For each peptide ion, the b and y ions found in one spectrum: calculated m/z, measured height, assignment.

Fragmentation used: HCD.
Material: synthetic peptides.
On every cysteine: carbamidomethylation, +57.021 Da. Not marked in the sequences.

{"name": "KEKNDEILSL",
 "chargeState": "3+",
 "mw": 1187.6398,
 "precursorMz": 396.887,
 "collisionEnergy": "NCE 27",
 "mass": [132.102, 857.436, 219.134, 744.352, 429.222, 372.680, 615.310, 308.158, 485.764, 529.280, 970.520, 258.145, 386.240, 500.283, 574.345],
 "rel": [100.0, 68.0, 50.0, 37.0, 30.0, 13.0, 9.0, 6.0, 5.0, 5.0, 4.0, 3.0, 3.0, 2.0, 2.0],
 "ann": ["y1", "b7", "y2", "b6", "b7++", "b6++", "b5", "b5++", "b8++", "b9++", "b8", "b2", "b3", "b4", "y5"]}

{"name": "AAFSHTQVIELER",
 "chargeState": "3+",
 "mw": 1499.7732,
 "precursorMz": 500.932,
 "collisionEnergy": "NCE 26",
 "mass": [679.857, 546.288, 715.375, 659.372, 842.416, 143.081, 606.323, 417.246, 562.807, 743.347, 758.441, 987.547, 330.190, 372.177, 175.119, 304.162, 421.711, 886.499, 955.500, 615.289],
 "rel": [100.0, 43.0, 30.0, 28.0, 21.0, 18.0, 15.0, 14.0, 14.0, 13.0, 8.0, 7.0, 5.0, 5.0, 4.0, 4.0, 4.0, 4.0, 2.0, 1.0],
 "ann": ["y11++", "y4", "y12++", "y5", "b8", "b2", "y10++", "y3", "y9++", "b7", "y6", "y8", "y5++", "b7++", "y1", "y2", "b8++", "y7", "b9", "b6"]}

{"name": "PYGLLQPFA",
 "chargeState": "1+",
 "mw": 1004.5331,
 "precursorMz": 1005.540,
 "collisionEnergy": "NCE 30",
 "mass": [431.229, 318.145, 544.313, 672.372, 334.176, 237.123, 261.123, 575.319, 462.235],
 "rel": [100.0, 98.0, 66.0, 60.0, 56.0, 35.0, 19.0, 10.0, 9.0],
 "ann": ["b4", "b3", "b5", "b6", "y3", "y2", "b2", "y5", "y4"]}

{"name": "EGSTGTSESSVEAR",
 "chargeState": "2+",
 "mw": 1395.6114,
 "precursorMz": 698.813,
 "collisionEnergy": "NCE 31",
 "mass": [864.406, 1022.475, 648.331, 777.374, 965.453, 246.156, 375.199, 561.299, 1123.523, 175.119, 474.267, 187.071, 562.265, 274.103, 375.151, 483.230, 511.741, 605.781, 1210.555, 432.173, 533.220],
 "rel": [100.0, 90.0, 83.0, 59.0, 49.0, 31.0, 24.0, 24.0, 22.0, 10.0, 9.0, 7.0, 7.0, 6.0, 3.0, 3.0, 3.0, 3.0, 3.0, 1.0, 1.0],
 "ann": ["y8", "y10", "y6", "y7", "y9", "y2", "y3", "y5", "y11", "y1", "y4", "b2", "y11++", "b3", "b4", "y9++", "y10++", "y12++", "y12", "b5", "b6"]}

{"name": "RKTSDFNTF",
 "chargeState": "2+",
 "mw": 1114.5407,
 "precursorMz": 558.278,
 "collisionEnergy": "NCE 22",
 "mass": [475.738, 267.134, 849.421, 425.214, 588.310, 735.378, 166.086, 381.177, 950.469, 528.245, 285.203, 368.193, 386.251, 473.283],
 "rel": [100.0, 34.0, 34.0, 15.0, 15.0, 14.0, 11.0, 5.0, 5.0, 4.0, 2.0, 2.0, 2.0, 2.0],
 "ann": ["b8++", "y2", "b7", "b7++", "b5", "b6", "y1", "y3", "b8", "y4", "b2", "b6++", "b3", "b4"]}

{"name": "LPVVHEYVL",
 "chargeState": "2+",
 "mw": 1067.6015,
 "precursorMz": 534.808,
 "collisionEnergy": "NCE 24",
 "mass": [469.261, 478.266, 419.727, 838.446, 937.514, 132.102, 231.170, 955.525, 858.472, 675.382, 211.144, 546.340, 660.335, 759.404, 310.213, 338.195, 409.281, 394.234, 523.276],
 "rel": [100.0, 94.0, 72.0, 58.0, 54.0, 50.0, 32.0, 24.0, 18.0, 13.0, 12.0, 7.0, 6.0, 6.0, 4.0, 3.0, 3.0, 2.0, 2.0],
 "ann": ["b8++", "y8++", "b7++", "b7", "b8", "y1", "y2", "y8", "y7", "b6", "b2", "b5", "y5", "y6", "b3", "b6++", "b4", "y3", "y4"]}

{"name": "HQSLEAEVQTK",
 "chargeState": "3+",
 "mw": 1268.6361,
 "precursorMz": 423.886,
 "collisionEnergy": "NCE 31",
 "mass": [353.157, 475.287, 266.125, 466.241, 595.283, 675.367, 248.160, 604.330, 376.219, 666.321, 147.113, 804.410, 795.363, 238.147, 338.187, 233.624, 298.145],
 "rel": [100.0, 90.0, 87.0, 72.0, 70.0, 70.0, 62.0, 56.0, 31.0, 21.0, 17.0, 13.0, 9.0, 3.0, 3.0, 2.0, 2.0],
 "ann": ["b3", "y4", "b2", "b4", "b5", "y6", "y2", "y5", "y3", "b6", "y1", "y7", "b7", "y4++", "y6++", "b4++", "b5++"]}